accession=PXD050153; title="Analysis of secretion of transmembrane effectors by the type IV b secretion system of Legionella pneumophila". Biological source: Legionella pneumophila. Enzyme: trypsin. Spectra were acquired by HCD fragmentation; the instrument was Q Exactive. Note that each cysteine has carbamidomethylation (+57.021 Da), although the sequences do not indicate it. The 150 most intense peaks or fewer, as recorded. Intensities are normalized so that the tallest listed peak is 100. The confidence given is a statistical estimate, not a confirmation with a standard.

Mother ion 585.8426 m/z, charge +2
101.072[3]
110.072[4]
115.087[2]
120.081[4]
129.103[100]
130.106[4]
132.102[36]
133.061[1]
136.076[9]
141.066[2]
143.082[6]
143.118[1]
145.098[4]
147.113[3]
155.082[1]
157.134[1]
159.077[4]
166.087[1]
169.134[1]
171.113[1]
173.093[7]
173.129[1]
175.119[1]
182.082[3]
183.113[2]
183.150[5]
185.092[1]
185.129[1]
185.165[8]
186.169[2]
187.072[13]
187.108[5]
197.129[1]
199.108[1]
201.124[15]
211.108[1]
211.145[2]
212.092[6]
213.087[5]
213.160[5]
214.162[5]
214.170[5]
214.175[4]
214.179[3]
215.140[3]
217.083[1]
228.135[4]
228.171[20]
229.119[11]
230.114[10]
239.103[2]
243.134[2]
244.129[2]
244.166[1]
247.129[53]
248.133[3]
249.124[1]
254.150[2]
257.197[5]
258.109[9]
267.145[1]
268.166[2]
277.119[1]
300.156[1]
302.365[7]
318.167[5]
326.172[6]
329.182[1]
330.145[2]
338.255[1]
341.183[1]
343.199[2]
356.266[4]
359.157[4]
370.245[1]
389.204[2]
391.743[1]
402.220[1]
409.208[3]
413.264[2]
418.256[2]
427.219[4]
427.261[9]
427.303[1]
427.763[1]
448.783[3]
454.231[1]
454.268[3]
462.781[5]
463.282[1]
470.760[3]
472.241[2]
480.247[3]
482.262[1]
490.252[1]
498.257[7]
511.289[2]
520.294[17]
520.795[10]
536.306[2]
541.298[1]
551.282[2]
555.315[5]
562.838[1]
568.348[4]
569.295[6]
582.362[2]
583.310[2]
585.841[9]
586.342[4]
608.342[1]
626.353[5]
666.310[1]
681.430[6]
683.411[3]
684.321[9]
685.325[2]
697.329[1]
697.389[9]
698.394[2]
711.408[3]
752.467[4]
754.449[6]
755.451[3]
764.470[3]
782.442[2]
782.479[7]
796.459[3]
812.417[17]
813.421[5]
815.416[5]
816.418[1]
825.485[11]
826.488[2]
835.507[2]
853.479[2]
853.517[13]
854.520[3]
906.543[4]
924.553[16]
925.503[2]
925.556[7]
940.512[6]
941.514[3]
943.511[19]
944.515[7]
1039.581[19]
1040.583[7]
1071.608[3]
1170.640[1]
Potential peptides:
1. VKKPDLTAADL (99%)
PTMs: none; Precursor error: +4.3 ppm; Matched intensity: 53%; Bond coverage: 9 of 10; Protein: Large ribosomal subunit protein uL11 (rplK, Q5ZYQ4); Protein positions: 112-122; Species: Legionella pneumophila; Observed mass: 1169.671 Da
Fragment matches:
mz,ion
247.129,y2
132.102,y1
228.171,b2
943.511,y9
1039.581,b10
520.294,b10^2
924.553,b9
187.072,int AD
853.517,b8
229.119,y2-H2O
520.795,b10^2+i
258.109,int AAD
585.841,prec^2
427.261,b8^2
1040.583,b10+i
944.515,y9+i
782.479,b7
173.093,int TA
498.257,int PDLTA
925.556,b9+i
326.172,int PDL
681.430,b6
143.082,int AA
569.295,int PDLTAA
257.197,int KK
815.416,y8
213.087,int PD
318.167,y3
462.781,b9^2
356.266,b3
359.157,int TAAD
568.348,b5
145.098,int TA-CO
159.077,int AD-CO
586.342,prec^2+i
427.219,int PDLT
906.543,b9-H2O
854.520,b8+i
248.133,y2+i
454.268,b9-NH3^2
1071.608,y10
764.470,b7-H2O
215.140,int LT
418.256,b8-H2O^2
511.289,b10-H2O^2
835.507,b8-H2O
115.087,int AA-CO
389.204,y4
925.503,y9-H2O
244.129,int TAA
472.241,y5-H2O
211.145,b2-NH3
536.306,y10^2
197.129,int LT-H2O
427.763,b8^2+i
300.156,y3-H2O
341.183,int KPD
155.082,int TA-H2O
391.743,b7^2
463.282,b9^2+i
816.418,y8+i
185.092,int PD-CO
338.255,b3-H2O
490.252,y5